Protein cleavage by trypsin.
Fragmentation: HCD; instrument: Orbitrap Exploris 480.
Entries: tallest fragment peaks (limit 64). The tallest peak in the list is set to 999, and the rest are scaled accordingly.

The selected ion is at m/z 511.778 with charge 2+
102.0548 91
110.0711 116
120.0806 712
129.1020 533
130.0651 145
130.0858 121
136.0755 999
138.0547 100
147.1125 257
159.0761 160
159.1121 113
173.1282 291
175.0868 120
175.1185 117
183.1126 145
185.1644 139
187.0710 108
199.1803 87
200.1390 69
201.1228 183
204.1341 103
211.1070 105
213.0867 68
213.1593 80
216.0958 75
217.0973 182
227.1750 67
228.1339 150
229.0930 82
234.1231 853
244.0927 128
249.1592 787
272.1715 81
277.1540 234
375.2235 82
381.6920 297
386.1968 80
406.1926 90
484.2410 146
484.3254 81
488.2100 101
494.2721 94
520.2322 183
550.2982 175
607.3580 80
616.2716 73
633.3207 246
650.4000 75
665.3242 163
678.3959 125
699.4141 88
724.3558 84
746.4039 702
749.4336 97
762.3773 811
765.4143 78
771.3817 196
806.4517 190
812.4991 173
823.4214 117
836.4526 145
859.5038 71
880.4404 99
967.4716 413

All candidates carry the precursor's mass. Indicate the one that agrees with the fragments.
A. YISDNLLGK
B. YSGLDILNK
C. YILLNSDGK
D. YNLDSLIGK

C fits best.

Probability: 0.99
Interpreted peaks: y1 at 147.1125 | y2 at 204.1341 | y4 at 406.1926 | y5 at 520.2322 | y6 at 633.3207 | y7 at 746.4039 | b2 at 277.1540 | y1-18 at 129.1020 | y1-17 at 130.0858 | a2 at 249.1592 | Imm-Y at 136.0755